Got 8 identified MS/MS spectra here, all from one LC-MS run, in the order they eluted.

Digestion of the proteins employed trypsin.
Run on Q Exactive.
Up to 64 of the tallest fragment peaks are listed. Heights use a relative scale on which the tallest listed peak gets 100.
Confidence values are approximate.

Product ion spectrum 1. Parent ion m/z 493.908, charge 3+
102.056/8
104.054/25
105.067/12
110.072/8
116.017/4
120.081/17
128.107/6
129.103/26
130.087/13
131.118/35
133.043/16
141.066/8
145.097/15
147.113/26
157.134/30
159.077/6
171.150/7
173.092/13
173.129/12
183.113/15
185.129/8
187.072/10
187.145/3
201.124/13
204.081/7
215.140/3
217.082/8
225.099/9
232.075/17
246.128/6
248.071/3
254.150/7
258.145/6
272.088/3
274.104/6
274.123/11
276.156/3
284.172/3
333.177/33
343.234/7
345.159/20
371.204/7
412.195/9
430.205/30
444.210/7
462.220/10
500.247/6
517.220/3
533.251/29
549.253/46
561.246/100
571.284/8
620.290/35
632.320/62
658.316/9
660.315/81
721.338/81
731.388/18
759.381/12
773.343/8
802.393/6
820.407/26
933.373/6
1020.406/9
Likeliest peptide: RDGTMVVTASEGEK (high, 99%)
Fragment assignments: {"b5": 561.246, "y7": 721.338, "b6": 660.315, "a6": 632.320, "y5": 549.253, "y6": 620.290, "y3": 333.177, "b4": 430.205, "a5": 533.251, "y1": 147.113, "y8": 820.407, "y1-H2O": 129.103, "imm M": 104.054, "a7": 731.388, "TA-CO internal": 145.097, "VT-H2O internal": 183.113, "VT internal": 201.124, "TA internal": 173.092, "y1-NH3": 130.087, "b7": 759.381, "VT-CO internal": 173.129, "EG internal": 187.072, "y4": 462.220, "b4-H2O": 412.195, "SE internal": 217.082, "imm E": 102.056, "GT-H2O internal": 141.066, "y4-H2O": 444.210, "GT internal": 159.077, "y8-H2O": 802.393, "DGT internal": 274.104, "y2-H2O": 258.145, "y2": 276.156}
Probable co-eluting peptide: LC(+57.02)ALSC(+57.02)DSAESHK [z=3] - b2 274.123, y2 284.172, b3 345.159, y3 371.204, y4 500.247, y5 571.284, y6 658.316, y7 773.343, y8 933.373, y9 1020.406

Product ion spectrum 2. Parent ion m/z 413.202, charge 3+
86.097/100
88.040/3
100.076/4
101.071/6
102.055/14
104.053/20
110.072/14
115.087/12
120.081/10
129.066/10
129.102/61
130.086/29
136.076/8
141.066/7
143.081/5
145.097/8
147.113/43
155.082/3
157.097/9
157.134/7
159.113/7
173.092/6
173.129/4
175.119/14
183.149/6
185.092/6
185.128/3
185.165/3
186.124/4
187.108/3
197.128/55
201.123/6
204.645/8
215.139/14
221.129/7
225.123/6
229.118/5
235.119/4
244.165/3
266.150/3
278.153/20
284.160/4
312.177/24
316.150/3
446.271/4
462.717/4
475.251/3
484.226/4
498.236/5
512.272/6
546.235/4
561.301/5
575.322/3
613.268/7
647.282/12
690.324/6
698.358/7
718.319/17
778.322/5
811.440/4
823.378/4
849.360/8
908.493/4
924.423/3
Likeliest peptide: ELATMREEMK (high, 99%)
Fragment assignments: {"imm L/I": 86.097, "y1-H2O": 129.102, "y1": 147.113, "y1-NH3": 130.086, "y2": 278.153, "imm M": 104.053, "a2": 215.139, "a1": 102.055, "b2-H2O": 225.123, "y8++": 498.236, "MREE internal": 546.235, "y7++": 462.717, "y6": 823.378, "y7": 924.423}

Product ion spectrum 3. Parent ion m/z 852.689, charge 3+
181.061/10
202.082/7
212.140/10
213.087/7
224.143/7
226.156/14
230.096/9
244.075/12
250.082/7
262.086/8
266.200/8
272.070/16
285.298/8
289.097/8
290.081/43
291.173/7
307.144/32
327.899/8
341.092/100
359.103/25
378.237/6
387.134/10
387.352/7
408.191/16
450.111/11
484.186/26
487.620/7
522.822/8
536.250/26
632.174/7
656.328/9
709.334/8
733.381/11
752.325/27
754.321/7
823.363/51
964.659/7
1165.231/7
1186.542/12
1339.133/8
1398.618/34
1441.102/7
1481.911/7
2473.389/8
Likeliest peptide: EC(+57.02)C(+57.02)PPC(+57.02)EPKPDYSIASEGATC(+57.02)K (fairly high, 90%)
Fragment assignments: {"y8": 823.363, "b2": 290.081, "y13": 1398.618, "y2": 307.144, "y7": 752.325, "PPC(+57.02)E internal": 484.186, "y5": 536.250, "b2-H2O": 272.070, "y3": 408.191, "PK internal": 226.156, "y11": 1186.542, "b3": 450.111, "PC(+57.02)E internal": 387.134, "PPC(+57.02)EPK internal": 709.334, "a2": 262.086, "PD internal": 213.087}

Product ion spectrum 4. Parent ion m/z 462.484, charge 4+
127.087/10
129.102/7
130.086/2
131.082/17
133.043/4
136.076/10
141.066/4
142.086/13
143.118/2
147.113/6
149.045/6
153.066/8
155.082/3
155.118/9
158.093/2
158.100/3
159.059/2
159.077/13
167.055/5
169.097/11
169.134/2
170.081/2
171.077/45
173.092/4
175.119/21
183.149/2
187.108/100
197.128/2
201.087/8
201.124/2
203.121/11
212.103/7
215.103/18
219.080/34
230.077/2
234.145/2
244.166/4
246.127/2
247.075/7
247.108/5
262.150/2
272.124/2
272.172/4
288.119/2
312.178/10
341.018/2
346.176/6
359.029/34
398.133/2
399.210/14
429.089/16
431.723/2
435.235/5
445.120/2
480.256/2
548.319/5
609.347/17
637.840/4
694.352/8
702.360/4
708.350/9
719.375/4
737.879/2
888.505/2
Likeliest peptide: DVASAEALLDRHQEHR (fairly high, 90%)
Fragment assignments: {"a2": 187.108, "y1": 175.119, "b2": 215.103, "y2": 312.178, "y10++": 637.840, "y11++": 702.360, "SAE internal": 288.119, "y6++": 431.723, "AEA internal": 272.124, "y1-NH3": 158.093, "y12++": 737.879}

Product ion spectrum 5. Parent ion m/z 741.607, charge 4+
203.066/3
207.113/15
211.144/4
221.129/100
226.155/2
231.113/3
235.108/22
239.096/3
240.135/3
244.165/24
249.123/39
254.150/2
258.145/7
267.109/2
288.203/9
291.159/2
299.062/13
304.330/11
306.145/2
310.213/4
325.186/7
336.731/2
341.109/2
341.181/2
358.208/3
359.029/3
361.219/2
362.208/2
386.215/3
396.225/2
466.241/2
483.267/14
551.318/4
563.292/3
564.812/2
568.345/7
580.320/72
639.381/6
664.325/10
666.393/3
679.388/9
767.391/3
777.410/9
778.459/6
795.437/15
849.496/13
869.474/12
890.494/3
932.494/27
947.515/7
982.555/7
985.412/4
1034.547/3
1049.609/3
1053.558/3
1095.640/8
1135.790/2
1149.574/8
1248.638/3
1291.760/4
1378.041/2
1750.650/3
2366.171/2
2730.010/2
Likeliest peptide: TFLGSVSDYC(+57.02)VHHNHC(+57.02)SIAVVPPPNR (fairly high, 90%)
Fragment assignments: {"a2": 221.129, "y5": 580.320, "b2": 249.123, "y4": 483.267, "y8": 849.496, "y6": 679.388, "LGS internal": 258.145, "y7": 778.459, "y3": 386.215, "SD internal": 203.066, "y10": 1049.609, "b2-H2O": 231.113, "y5-NH3": 563.292, "LGS-H2O internal": 240.135, "b3": 362.208, "y4-NH3": 466.241}

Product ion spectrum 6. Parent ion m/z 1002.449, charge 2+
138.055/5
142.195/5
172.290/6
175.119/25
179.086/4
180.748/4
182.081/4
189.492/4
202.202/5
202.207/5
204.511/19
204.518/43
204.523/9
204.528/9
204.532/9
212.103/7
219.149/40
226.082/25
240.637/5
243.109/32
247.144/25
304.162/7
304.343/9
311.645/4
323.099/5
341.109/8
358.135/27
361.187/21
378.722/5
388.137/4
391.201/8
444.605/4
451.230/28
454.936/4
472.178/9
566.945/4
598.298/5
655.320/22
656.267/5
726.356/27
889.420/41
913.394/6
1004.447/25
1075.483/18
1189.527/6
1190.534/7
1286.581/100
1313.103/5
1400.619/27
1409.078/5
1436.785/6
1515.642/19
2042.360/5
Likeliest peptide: FVNQDNPNADYAGFFER (high, 99%)
Fragment assignments: {"y11": 1286.581, "y7": 889.420, "a2": 219.149, "NQ internal": 243.109, "y3": 451.230, "NQD internal": 358.135, "y12": 1400.619, "y6": 726.356, "y1": 175.119, "b2": 247.144, "y8": 1004.447, "y5": 655.320, "b3": 361.187, "y13": 1515.642, "y9": 1075.483, "NQDN internal": 472.178, "y2": 304.162, "y10 isotope": 1190.534, "NP internal": 212.103, "y10": 1189.527, "y4": 598.298}

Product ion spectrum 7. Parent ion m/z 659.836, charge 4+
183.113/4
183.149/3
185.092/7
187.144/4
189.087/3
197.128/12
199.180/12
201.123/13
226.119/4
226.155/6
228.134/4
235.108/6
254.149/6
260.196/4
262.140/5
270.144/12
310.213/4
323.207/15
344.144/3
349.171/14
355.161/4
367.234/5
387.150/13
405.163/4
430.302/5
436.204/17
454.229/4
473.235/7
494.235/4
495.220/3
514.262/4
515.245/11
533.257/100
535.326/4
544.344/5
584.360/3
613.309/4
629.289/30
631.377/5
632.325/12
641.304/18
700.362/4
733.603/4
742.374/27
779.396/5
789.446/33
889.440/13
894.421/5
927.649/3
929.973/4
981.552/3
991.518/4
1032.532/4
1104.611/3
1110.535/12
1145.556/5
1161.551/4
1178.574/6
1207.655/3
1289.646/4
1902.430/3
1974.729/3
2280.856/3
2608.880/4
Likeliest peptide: ERLDDLFTGNKPVGLSDFVPSSDK (high, 99%)
Fragment assignments: {"y5": 533.257, "b5": 629.289, "b6": 742.374, "y4": 436.204, "y3": 349.171, "b7": 889.440, "PSSD internal": 387.150, "LS internal": 201.123, "PV internal": 197.128, "y21-H2O++": 1110.535, "y6": 632.325, "y5-H2O": 515.245, "PS internal": 185.092, "PVG internal": 254.149, "KP internal": 226.155, "PVGL internal": 367.234, "y8": 894.421, "y2": 262.140, "y7": 779.396, "b11": 1289.646, "b4": 514.262, "b10": 1161.551, "LS-H2O internal": 183.113, "LDD internal": 344.144}

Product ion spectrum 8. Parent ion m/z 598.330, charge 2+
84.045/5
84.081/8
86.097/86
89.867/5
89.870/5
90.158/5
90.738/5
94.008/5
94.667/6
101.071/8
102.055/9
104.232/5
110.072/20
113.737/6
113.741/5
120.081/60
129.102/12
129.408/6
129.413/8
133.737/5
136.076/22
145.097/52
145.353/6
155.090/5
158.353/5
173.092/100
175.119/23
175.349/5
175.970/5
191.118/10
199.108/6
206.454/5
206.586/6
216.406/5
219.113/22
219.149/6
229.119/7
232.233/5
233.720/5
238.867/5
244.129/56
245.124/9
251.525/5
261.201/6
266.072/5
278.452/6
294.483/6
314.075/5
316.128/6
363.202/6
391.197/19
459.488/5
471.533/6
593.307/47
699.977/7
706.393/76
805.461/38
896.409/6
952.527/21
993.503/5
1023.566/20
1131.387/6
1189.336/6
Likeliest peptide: TAAFVLSMLSR (high, 99%)
Fragment assignments: {"b2": 173.092, "imm L/I": 86.097, "y6": 706.393, "imm F": 120.081, "b3": 244.129, "a2": 145.097, "y5": 593.307, "y7": 805.461, "y1": 175.119, "AF internal": 219.113, "y8": 952.527, "y9": 1023.566, "b4": 391.197, "AF-CO internal": 191.118, "y2-NH3": 245.124, "a4": 363.202}